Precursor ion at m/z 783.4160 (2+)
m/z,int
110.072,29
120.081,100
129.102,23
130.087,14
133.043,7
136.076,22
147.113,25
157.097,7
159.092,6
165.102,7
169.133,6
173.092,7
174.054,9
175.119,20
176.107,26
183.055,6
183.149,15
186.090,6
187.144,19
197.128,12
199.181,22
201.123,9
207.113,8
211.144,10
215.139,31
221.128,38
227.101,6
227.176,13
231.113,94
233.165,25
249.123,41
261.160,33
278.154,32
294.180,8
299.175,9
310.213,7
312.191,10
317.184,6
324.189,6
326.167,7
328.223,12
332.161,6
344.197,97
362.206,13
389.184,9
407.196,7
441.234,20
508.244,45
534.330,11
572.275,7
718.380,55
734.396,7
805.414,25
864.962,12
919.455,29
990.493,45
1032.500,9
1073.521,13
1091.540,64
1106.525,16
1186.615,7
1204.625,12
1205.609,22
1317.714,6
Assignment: FTLLTANSPITEMK
Probability: 0.99
Close rivals: n/a
Share of listed intensity explained: 74%
Cleavages seen: 11 of 13
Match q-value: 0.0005
Order taken from the database: F1-T2, P9-I10
Annotation: 120.081 is imm. F | 129.102 is y1-H2O | 130.087 is y1-NH3 | 147.113 is y1 | 173.092 is internal TA | 183.149 is internal PI-CO | 187.144 is internal TL-CO | 197.128 is internal TL-H2O | 199.181 is internal LL-CO | 211.144 is internal PI | 215.139 is internal TL | 221.128 is a2 | 227.176 is internal LL | 231.113 is b2-H2O | 249.123 is b2 | 278.154 is y2 | 294.180 is internal PIT-H2O | 310.213 is internal TLL-H2O | 312.191 is internal PIT | 328.223 is internal TLL | 344.197 is b3-H2O | 362.206 is b3 | 389.184 is y3-H2O | 407.196 is y3 | 441.234 is internal PITE | 508.244 is y4 | 572.275 is internal PITEM | 718.380 is y6 | 805.414 is y7 | 919.455 is y8 | 990.493 is y9 | 1073.521 is y10-H2O | 1091.540 is y10 | 1186.615 is y11-H2O | 1204.625 is y11 | 1317.714 is y12

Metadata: The study covers Spodoptera frugiperda and Trichoplusia ni. Conditions of this sample: strain: Sf21; material: cells; extract: tryptic peptides, high pH reversed-phase prefractionated; method: MaxQuant Andromeda peak list, HCD FTMS. Enzyme used for proteolysis: trypsin. Fragment peaks have been charge-reduced to 1+ wherever their charge could be determined.